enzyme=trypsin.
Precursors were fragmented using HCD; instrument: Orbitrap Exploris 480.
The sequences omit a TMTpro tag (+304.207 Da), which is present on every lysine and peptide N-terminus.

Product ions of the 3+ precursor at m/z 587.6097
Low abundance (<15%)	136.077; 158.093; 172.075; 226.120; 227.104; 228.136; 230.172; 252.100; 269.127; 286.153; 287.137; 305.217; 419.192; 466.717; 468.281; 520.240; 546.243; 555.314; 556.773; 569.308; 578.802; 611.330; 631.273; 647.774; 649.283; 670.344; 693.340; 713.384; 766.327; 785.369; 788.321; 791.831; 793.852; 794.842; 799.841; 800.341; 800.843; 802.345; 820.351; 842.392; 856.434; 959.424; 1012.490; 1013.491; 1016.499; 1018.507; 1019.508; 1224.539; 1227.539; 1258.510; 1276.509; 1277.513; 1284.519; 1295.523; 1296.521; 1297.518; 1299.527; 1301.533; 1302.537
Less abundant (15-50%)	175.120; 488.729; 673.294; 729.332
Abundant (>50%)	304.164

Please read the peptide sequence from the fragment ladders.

The precursor has m/z 587.6097 and charge 3+, which gives a neutral mass of 1759.807 Da.

In the y series, reading runs from the C-terminus and begins at water plus a proton (19.018):
y1 175.120: +156.102 = R
y2 304.164: +129.044 = E
y3 419.192: +115.028 = D
y4 520.240: +101.048 = T
y5 649.283: +129.043 = E
How far from the last y ion to MH+? 1111.53 = residues left unassigned

b ions, from the N-terminus, starting at a proton (1.007):
b1 468.281: +467.274 = Y with the terminal +304.21
b2 555.314: +87.033 = S
b3 670.344: +115.030 = D
b4 785.369: +115.025 = D
b5 842.392: +57.023 = G

From b 842.392, y 649.283 and the neutral mass: 270.15 = perhaps N + R (order unknown)

Partial sequence: YSDDG[gap 270.15]ETDER.

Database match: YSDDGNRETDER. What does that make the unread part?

The gap of 270.15 is NR, calculated 270.144.
Calculated mass 1759.793 Da; observed 1759.807 Da.

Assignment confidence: very high
Fragment matches: 136.077 [imm(Y)], 158.093 [y1-NH3+], 172.075 [GN internal], 175.120 [y1+], 286.153 [y2-H2O+], 287.137 [y2-NH3+], 304.164 [y2+], 305.217 [whole tag], 419.192 [y3+], 468.281 [b1+], 488.729 [y8++], 520.240 [y4+], 546.243 [y9++], 555.314 [b2+], 556.773 [b7++], 631.273 [y5-H2O+], 649.283 [y5+], 670.344 [b3+], 729.332 [b10++], 785.369 [b4+], 793.852 [b11++], 842.392 [b5+], 959.424 [y8-NH3+], 1276.509 [y11-NH3+], 1277.513 [y11-NH3+ iso1]